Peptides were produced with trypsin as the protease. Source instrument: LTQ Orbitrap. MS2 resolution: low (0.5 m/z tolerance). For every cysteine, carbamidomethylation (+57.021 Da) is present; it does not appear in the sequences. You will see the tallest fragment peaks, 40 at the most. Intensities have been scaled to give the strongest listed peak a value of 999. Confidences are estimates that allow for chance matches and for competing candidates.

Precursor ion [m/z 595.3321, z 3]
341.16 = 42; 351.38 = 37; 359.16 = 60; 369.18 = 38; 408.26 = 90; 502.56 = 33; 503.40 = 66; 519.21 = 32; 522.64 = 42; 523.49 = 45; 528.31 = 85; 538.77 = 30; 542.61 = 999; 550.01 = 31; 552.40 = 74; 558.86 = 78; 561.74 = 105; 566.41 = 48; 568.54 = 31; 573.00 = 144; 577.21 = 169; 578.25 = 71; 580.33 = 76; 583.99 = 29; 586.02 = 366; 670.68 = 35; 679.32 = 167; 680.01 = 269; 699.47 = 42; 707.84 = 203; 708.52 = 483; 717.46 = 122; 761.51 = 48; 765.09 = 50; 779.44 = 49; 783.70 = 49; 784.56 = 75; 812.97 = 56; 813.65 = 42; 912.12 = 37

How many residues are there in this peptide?
A total of 19 residues.

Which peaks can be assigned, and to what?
{"y7+": 717.46, "y10++ +PGK[+6.0201]": 503.40, "y14++": 680.01, "y16++ +IG": 765.09, "y17++ +P": 813.65, "y17+++": 542.61, "y18+++ +G": 561.74, "b4+": 369.18, "b6+ +GP": 523.49, "b9+ +QGA": 779.44, "b5-H2O+": 408.26, "y15++ or b8+": 708.52}

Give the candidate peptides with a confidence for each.
TGPIGPQGAPGK[+6.0201]PGPDGLR[+6.0201]
Conf.: 0.99

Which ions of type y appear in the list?
y7, y10, y14, y16, y17 and y18.

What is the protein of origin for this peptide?
Collagen alpha-1(V) chain (Col5a1, O88207), residues 1422 to 1440.

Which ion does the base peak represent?
m/z 542.61: y17+++, the last 17 residues (PIGPQGAPGKPGPDGLR), charge 3+.